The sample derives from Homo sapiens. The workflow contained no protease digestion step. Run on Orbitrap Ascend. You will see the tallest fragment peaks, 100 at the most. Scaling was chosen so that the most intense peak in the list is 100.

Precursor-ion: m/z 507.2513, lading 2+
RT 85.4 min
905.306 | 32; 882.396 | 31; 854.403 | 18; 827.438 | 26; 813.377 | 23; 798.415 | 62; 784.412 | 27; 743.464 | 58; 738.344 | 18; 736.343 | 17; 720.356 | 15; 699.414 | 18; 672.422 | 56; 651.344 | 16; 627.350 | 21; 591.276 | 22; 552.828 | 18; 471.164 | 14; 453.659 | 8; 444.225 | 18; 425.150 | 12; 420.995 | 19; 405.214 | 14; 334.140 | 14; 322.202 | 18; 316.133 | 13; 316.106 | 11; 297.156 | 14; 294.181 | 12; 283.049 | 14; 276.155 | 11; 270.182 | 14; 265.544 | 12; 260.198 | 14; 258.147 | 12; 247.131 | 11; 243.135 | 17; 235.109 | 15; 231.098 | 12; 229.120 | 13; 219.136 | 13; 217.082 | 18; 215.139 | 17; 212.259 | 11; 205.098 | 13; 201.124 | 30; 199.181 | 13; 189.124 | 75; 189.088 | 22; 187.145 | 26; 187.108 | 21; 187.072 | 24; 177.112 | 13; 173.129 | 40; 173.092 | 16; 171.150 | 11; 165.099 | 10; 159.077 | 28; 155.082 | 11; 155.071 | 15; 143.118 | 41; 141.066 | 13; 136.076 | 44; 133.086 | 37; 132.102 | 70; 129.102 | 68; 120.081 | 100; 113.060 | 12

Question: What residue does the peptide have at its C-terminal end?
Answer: The residue is leucine or isoleucine (L/I).

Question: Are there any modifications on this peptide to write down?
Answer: No.

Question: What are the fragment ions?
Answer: 120.081 F immonium | 132.102 y1 | 159.077 a2 | 187.072 b2 | 189.124 y2 | 258.147 y3-H2O | 276.155 y3 | 297.156 b3-H2O | 405.214 y4-H2O | 444.225 b4-H2O | 591.276 b5 | 738.344 b6 | 827.438 y7 | 854.403 a8 | 882.396 b8

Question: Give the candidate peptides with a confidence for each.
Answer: GEKFEFSGL, firm, 98%

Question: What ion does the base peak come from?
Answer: m/z 120.081 is F immonium: the immonium ion of phenylalanine.